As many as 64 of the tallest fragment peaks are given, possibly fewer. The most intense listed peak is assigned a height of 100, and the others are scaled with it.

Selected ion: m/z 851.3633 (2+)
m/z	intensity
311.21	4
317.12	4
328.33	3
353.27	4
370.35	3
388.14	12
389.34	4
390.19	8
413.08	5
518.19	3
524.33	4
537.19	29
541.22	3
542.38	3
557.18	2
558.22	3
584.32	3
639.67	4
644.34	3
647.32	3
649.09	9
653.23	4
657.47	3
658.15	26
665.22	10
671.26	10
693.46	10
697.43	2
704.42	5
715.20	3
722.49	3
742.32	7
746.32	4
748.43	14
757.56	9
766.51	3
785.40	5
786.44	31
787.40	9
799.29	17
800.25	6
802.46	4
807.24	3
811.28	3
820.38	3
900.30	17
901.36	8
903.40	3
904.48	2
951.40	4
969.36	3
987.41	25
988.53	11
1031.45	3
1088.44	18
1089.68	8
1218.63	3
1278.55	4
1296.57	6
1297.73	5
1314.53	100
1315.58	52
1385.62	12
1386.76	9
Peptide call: TSQAPETSTGAEEHQE [near certain, 99%]
Modified residues: none; Monoisotopic mass: 1700.7126 Da; Precursor mass error: -0.3 ppm; Share of listed intensity explained: 69%; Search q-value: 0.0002; Source protein: Protein mlo1 (mlo1, O74871)
Explained peaks: b3+ = 317.12, b4+ = 388.14, b4+ M+1 = 389.34, y3+ = 413.08, y5-H2O+ = 653.23, y12++ = 658.15, y5+ = 671.26, y13++ = 693.46, b7-H2O+ = 697.43, b7+ = 715.20, y6+ = 742.32, y14-H2O++ = 748.43, y14++ = 757.56, b8-NH3+ = 785.40, y7+ = 799.29, y7+ M+1 = 800.25, b8+ = 802.46, y8+ = 900.30, y8+ M+1 = 901.36, b9+ = 903.40, b9+ M+1 = 904.48, y9-H2O+ = 969.36, y9+ = 987.41, y9+ M+1 = 988.53, b11+ = 1031.45, y10+ = 1088.44, y12-H2O+ = 1296.57, y12-H2O+ M+1 = 1297.73, y12+ = 1314.53, y12+ M+1 = 1315.58, y13+ = 1385.62, y13+ M+1 = 1386.76

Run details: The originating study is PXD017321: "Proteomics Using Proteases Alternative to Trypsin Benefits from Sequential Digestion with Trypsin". Organism of origin: Schizosaccharomyces pombe OY26. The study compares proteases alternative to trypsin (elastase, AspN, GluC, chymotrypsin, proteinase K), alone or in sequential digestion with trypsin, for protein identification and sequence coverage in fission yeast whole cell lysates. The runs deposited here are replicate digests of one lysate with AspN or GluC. The sample: strain: oy26; material: whole cell lysate; extract: in-gel digest with GluC. The enzyme used for digestion was Glu-C. Precursors were fragmented using CID; instrument: LTQ Orbitrap Elite. Low-resolution MS/MS; allow 0.5 m/z on fragment masses.